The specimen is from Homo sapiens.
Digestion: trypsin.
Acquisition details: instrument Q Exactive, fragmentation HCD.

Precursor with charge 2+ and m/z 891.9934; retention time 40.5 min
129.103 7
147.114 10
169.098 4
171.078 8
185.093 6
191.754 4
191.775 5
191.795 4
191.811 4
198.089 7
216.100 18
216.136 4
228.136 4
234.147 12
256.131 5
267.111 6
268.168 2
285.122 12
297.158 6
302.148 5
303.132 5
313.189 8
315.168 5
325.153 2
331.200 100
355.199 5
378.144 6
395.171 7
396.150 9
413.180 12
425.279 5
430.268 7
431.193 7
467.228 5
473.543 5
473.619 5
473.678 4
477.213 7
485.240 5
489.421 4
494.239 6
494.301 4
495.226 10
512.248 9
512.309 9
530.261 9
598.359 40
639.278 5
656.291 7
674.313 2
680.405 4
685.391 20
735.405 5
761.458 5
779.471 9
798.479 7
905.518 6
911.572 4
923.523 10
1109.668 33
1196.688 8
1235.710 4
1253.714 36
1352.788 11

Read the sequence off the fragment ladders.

The precursor ion at m/z 891.9934 carries charge 2+, so its neutral mass is 1781.972 Da.

Series: y; read from: C-terminus; start: water plus a proton (19.018):
y1 147.114: +128.096 = K
y2 234.147: +87.033 = S
y3 331.200: +97.053 = P
y4 430.268: +99.068 = V
y6 598.359: +168.091 = a gap consistent with A + P
y7 685.391: +87.032 = S
y8 798.479: +113.088 = L/I
y9 911.572: +113.093 = L/I
y11 1109.668: +198.096 = a gap consistent with P + T
y12 1196.688: +87.020 = S
y13 1253.714: +57.026 = G
y14 1352.788: +99.074 = V
Going from the last y ion to the whole peptide (MH+): 430.19 = unidentified residues

The b-ion series, read from the N-terminus, with a start of 1.007 (one proton):
b 216.100: +215.093 = a gap consistent with N + T, or Q + S
b 303.132: +87.032 = S
b 431.193: +128.061 = Q
b 530.261: +99.068 = V
b 674.313: +144.052 = a gap consistent with G + S

The steps fix (215.093 Da)SQVGS(198.096 Da)LLS(168.091 Da)VPSK, where a mass stands for residues that they leave open. L = Leu or Ile.

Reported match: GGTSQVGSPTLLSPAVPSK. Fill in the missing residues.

GGT weighs 215.091, for the gap of 215.093.
PT weighs 198.100, for the gap of 198.096.
PA weighs 168.090, for the gap of 168.091.
Whole peptide: calculated 1781.952 Da, measured 1781.972.

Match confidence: 99%
Matched peaks: 147.114 y1 | 234.147 y2 | 331.200 y3 | 430.268 y4 | 598.359 y6 | 685.391 y7 | 798.479 y8 | 911.572 y9 | 1109.668 y11 | 1196.688 y12 | 1253.714 y13 | 1352.788 y14 | 216.100 b3 | 303.132 b4 | 431.193 b5 | 530.261 b6 | 674.313 b8 | 129.103 y1-H2O | 216.136 y2-H2O | 313.189 y3-H2O | 1235.710 y13-H2O | 198.089 b3-H2O | 285.122 b4-H2O | 413.180 b5-H2O | 512.248 b6-H2O | 169.098 internal PA | 185.093 internal SP | 228.136 internal QV | 256.131 internal SPA | 268.168 internal PAV | 297.158 internal SQV-H2O | 315.168 internal SQV | 355.199 internal SPAV | 425.279 internal PTLL | 512.309 internal PTLLS